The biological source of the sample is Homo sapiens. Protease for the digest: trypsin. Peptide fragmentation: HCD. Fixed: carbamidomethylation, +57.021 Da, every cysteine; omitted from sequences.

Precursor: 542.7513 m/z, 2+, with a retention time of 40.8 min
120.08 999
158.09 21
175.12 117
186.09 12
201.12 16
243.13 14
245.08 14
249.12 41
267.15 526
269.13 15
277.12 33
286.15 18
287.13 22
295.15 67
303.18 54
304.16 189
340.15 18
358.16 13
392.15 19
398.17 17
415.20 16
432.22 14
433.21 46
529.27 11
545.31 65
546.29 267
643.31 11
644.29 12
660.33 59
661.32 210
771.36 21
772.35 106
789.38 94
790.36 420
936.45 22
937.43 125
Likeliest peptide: FFEDLEQ(+0.98)R
Confidence in the match: 0.99
Precursor mass error: +0.7 ppm | Backbone bonds with an ion: 7 of 7 | From protein: Rho guanine nucleotide exchange factor 16 (ARHGEF16, Q5VV41) | Residues: 342-349 | Taxon: Homo sapiens | Measured neutral mass: 1083.488 Da | Order not fixed by the main ion series: none
Annotation:
- F immonium, 120.08
- y1-NH3, 158.09
- y1, 175.12
- int(LE), 243.13
- int(ED), 245.08
- int(FE-CO), 249.12
- a2, 267.15
- int(FE), 277.12
- y2-H2O, 286.15
- y2-NH3, 287.13
- b2, 295.15
- y2, 304.16
- int(EDL-H2O), 340.15
- int(EDL), 358.16
- int(FED), 392.15
- y3-H2O, 415.20
- y3, 433.21
- y4-NH3, 529.27
- y4, 546.29
- y5-H2O, 643.31
- y5-NH3, 644.29
- y5, 661.32
- y6-H2O, 772.35
- y6, 790.36
- y7, 937.43